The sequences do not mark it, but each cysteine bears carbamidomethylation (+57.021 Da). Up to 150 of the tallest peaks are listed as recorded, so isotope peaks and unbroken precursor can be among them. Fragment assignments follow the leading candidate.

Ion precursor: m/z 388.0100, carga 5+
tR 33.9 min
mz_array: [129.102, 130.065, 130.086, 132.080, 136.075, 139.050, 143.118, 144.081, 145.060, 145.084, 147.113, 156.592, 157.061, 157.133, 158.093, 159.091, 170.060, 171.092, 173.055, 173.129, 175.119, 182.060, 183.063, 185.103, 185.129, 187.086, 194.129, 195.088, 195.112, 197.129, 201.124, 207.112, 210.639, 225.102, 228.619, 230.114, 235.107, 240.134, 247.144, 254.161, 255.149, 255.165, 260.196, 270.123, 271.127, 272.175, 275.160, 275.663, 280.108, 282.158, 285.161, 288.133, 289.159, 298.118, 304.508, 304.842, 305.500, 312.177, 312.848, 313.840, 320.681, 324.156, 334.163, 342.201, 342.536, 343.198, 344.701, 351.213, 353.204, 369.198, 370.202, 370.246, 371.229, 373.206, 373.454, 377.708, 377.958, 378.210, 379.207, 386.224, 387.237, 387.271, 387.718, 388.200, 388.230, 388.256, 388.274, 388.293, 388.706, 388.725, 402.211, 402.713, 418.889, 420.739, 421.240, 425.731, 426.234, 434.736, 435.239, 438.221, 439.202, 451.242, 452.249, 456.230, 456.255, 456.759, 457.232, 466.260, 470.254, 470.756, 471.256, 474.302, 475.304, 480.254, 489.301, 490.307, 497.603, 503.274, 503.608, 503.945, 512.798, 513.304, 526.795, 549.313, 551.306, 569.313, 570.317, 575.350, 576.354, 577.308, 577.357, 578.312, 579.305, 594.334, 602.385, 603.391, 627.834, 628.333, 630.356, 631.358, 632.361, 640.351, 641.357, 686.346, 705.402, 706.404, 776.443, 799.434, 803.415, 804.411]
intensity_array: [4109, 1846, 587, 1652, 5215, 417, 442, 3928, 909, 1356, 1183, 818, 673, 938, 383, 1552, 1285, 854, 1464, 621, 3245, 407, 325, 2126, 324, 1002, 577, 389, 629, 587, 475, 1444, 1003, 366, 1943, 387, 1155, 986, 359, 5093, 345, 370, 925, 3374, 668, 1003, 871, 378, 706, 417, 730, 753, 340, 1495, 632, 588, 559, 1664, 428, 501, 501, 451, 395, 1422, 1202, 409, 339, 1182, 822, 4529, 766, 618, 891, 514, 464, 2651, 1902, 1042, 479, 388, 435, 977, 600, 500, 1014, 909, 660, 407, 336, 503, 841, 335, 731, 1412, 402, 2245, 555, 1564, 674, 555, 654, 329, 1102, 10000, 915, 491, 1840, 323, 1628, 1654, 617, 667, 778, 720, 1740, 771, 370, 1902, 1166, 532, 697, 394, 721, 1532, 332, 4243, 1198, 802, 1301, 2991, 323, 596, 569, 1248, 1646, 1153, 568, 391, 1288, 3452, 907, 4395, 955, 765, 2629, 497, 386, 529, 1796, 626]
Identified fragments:
immonium Y 136.075
y2^2+ 156.592
y1-NH3 158.093
immonium W 159.091
y1 175.119
y3^2+ 185.103
y4^2+ 228.619
y5^2+ 285.161
a2 288.133
b2-H2O 298.118
y2 312.177
y6^2+ 320.681
internal-PPE 324.156
internal-PRP 351.213
y3 369.198
y3 isotope 370.202
y7^2+ 402.211
y7^2+ isotope 402.713
y11^3+ 418.889
y4-H2O 438.221
y4-NH3 439.202
internal-PPEK 452.249
y4 456.230
y4 isotope 457.232
y8^2+ 466.260
internal-RPPE 480.254
y13^3+ 503.274
y13^3+ isotope 503.608
y13^3+ 2nd isotope 503.945
y5-H2O 551.306
y5 569.313
y5 isotope 570.317
internal-PRPPE 577.308
internal-PRPPE isotope 578.312
y10^2+ 579.305
y11^2+ 627.834
y11^2+ isotope 628.333
y6 640.351
y6 isotope 641.357
internal-PPEKYA 686.346
internal-PRPPEK 705.402
internal-PRPPEK isotope 706.404
y7 803.415
y7 isotope 804.411
Match: EWIPRPPEKYALSGHR - 99%
Precursor mass error: +1.1 ppm
Explained intensity: 41%
Protein: Platelet-activating factor acetylhydrolase IB subunit beta (PAFAH1B1, P43034)
Position in protein: 93-108
Measured neutral mass: 1935.014 Da

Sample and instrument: Species: Homo sapiens. Conditions of this sample: clinical group: histologically normal; time: fetal; material: testis; extract: basic reversed-phase peptide fractionation; method: basic reversed-phase fractionation, LTQ Orbitrap Elite; fraction: 11. Proteolytic enzyme: trypsin. MS/MS fragmentation: HCD.